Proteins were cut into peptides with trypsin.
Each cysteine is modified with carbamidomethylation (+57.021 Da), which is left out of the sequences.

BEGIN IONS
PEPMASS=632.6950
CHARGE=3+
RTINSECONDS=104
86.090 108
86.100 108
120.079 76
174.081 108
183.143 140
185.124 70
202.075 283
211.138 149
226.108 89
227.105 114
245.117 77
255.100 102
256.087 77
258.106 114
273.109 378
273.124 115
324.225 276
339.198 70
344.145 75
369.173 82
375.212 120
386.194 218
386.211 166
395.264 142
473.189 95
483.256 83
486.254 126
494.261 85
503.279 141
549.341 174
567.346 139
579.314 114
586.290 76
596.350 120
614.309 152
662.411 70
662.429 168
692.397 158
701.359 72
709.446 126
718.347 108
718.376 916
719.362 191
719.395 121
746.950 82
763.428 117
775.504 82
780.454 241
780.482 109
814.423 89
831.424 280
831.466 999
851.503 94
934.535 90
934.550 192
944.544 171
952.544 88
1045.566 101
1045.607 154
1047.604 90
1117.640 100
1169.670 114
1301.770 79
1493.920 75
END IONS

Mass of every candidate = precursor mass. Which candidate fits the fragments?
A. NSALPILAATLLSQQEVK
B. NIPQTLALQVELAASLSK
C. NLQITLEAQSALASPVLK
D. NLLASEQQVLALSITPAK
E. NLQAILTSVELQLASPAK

Choice A (NSALPILAATLLSQQEVK). The counts of b and y ions that match are 12 for A, 2 for B, 0 for C, 0 for D and 0 for E.

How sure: confident, 99%
Fragment matches:
- 273.124: b3
- 369.173: b4-NH3
- 386.211: b4
- 395.264: internal ALPI
- 483.256: b5
- 486.254: y4-NH3
- 503.279: y4
- 579.314: b6-NH3
- 596.350: b6
- 614.309: y5-NH3
- 692.397: b7-NH3
- 701.359: y6-NH3
- 718.376: y6
- 746.950: y14-H2O++
- 763.428: b8-NH3
- 780.454: b8
- 814.423: y7-NH3
- 831.466: y7
- 851.503: b9
- 934.535: b10-H2O
- 944.544: y8
- 952.544: b10
- 1045.607: y9
- 1047.604: b11-H2O
- 1169.670: y11-H2O